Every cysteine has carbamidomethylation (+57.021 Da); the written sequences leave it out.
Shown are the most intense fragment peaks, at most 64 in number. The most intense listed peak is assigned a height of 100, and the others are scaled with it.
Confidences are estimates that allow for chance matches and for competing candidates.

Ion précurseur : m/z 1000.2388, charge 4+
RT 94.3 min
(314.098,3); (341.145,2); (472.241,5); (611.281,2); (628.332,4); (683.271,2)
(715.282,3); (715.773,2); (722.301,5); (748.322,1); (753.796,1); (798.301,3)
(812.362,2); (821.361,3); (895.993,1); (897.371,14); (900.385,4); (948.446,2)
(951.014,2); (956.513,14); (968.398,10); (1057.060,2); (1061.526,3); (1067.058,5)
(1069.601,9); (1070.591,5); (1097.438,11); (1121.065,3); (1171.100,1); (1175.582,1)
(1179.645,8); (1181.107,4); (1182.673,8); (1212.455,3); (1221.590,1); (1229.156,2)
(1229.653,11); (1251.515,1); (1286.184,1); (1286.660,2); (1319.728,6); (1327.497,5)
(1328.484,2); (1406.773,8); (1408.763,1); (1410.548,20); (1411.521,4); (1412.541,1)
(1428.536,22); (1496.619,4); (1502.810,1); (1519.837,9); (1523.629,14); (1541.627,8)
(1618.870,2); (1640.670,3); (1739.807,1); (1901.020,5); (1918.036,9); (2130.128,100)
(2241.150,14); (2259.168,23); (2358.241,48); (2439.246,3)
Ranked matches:
  SSGDAHQDVAEDDTLVVEPDQGNVLSHIISQLRPGADL, probability 0.99
Formula: C168H269N49O64; Bond coverage: 21 of 37; Observed mass: 3996.926 Da; Specificity: one end was not made by the enzyme; Order not shown by the fragments: S1-Q7, P19-D20, Q21-V24, S30-L32, P34-L38
Peak labels:
341.145	int PDQ
472.241	y5
628.332	y6
683.271	b7
798.301	b8
897.371	b9
951.014	y18-NH3^2
956.513	y9
968.398	b10
1057.060	y20-NH3^2
1069.601	y10
1097.438	b11
1121.065	y21-H2O^2
1171.100	y22-NH3^2
1179.645	y22^2
1182.673	y11
1212.455	b12
1229.156	y23^2
1319.728	y12
1327.497	b13
1406.773	y13
1410.548	b14-H2O
1411.521	b14-NH3
1428.536	b14
1502.810	y14-NH3
1519.837	y14
1523.629	b15-H2O
1541.627	b15
1739.807	b17
1901.020	y18-NH3
1918.036	y18
2130.128	y20
2241.150	y21-H2O
2259.168	y21
2358.241	y22

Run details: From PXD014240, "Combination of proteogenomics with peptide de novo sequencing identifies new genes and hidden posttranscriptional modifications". The origin of the sample is Sordaria macrospora. Sample conditions: strain: R19027 (wild type); genotype: wild type; genome: PRJNA391581; material: mycelium; time: 7 days; medium: BMM liquid medium; method: trypsin digestion, pH 8. The protein sample was treated with trypsin for digestion.